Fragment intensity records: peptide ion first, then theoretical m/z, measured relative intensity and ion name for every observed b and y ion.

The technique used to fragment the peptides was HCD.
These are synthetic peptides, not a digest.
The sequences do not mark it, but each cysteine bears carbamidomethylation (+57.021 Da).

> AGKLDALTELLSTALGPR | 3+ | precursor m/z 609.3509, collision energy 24
272.172 8 y2+
329.193 54 y3+
442.277 42 y4+
450.245 22 b9++
506.787 40 b10++
513.314 27 y5+
556.309 9 b6+
563.329 20 b11++
606.845 7 b12++
614.362 34 y6+
669.393 13 b7+
701.394 100 y7+
814.478 49 y8+
899.483 40 b9+
927.562 8 y9+
1012.567 41 b10+

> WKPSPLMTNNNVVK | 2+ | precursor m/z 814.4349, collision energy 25
147.113 2 y1+
246.181 3 y2+
315.182 32 b2+
499.266 2 b4+
565.305 15 y10++
608.821 1 y11++
657.348 45 y12++
687.378 2 y6+
691.848 2 b12++
721.395 10 y13++
741.382 1 b13++
788.426 3 y7+
919.467 4 y8+
1129.603 13 y10+
1216.635 4 y11+
1313.688 100 y12+
1382.688 1 b12+

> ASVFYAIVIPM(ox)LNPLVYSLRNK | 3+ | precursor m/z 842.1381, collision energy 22
258.145 5 b3+
405.213 10 b4+
568.277 10 b5+
639.314 14 b6+
732.406 2 y12++
752.398 14 b7+
780.436 2 y6+
780.932 100 y13++
837.474 68 y14++
851.466 10 b8+
887.008 91 y15++
943.550 64 y16++
964.550 9 b9+
979.069 66 y17++
1060.600 38 y18++
1061.603 11 b10+
1089.641 2 y9+
1134.135 17 y19++
1560.857 2 y13+

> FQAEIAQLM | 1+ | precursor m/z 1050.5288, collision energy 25
150.058 4 y1+
263.142 5 y2+
276.134 37 b2+
347.171 28 b3+
391.201 9 y3+
462.238 8 y4+
476.214 80 b4+
575.322 14 y5+
589.298 77 b5+
660.335 63 b6+
704.365 3 y6+
775.402 5 y7+
788.394 94 b7+
901.478 100 b8+

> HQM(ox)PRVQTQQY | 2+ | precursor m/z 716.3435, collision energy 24
266.125 40 b2+
310.140 15 y2+
413.160 17 b3+
561.777 15 b9++
625.807 100 b10++
647.814 45 y10++
893.441 13 b7+
1019.527 29 y8+
1122.547 14 b9+
1166.562 48 y9+
1294.621 18 y10+

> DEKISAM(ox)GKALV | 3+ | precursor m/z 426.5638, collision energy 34
118.086 100 y1+
231.170 11 y2+
245.077 19 b2+
287.148 2 b5++
302.207 2 y3+
317.683 3 y6++
373.172 12 b3+
430.302 4 y4+
486.256 19 b4+
487.324 31 y5+
524.261 9 b10++
573.288 11 b5+
580.803 6 b11++
581.829 6 y11++
634.359 9 y6+
644.325 14 b6+
705.396 3 y7+
791.360 2 b7+
848.382 2 b8+
905.512 2 y9+
976.477 1 b9+